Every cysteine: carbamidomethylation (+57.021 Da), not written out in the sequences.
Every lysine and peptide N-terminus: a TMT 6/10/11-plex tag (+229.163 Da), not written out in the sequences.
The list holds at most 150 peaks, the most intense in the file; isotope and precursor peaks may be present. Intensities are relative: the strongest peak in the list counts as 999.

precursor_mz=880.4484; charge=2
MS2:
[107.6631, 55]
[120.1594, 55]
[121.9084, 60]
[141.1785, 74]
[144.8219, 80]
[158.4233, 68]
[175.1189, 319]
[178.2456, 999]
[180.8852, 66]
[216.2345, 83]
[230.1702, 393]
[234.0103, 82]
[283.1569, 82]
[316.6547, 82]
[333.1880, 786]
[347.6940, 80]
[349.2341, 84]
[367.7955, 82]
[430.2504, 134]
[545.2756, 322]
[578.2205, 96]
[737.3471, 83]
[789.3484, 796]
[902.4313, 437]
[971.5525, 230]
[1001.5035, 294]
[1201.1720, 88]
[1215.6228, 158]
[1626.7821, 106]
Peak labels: {"175.1189": "y_1", "333.1880": "y_3", "971.5525": "y_9", "430.2504": "b_2", "545.2756": "b_3", "789.3484": "b_5", "902.4313": "b_6", "1001.5035": "b_7", "1215.6228": "b_9", "230.1702": "whole tag"}
Call: AEDEDIVLTPDGTR
Match confidence: 99%
Modified residues: only the fixed ones | Formula: C71[13C]4H123N18[15N]O29 | Bond coverage: 8 of 13 | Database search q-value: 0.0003 | Neutral mass: 1758.882 Da | Order not shown by the fragments: A1-E2, E4-D5, L8-T9, P10-D11, G12-T13

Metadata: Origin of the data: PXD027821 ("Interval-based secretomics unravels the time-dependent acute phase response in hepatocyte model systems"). Species: Homo sapiens. Recorded for this sample: material: secretome (cell culture supernatant). Peptides were produced with trypsin as the protease. Spectra were acquired on Q Exactive.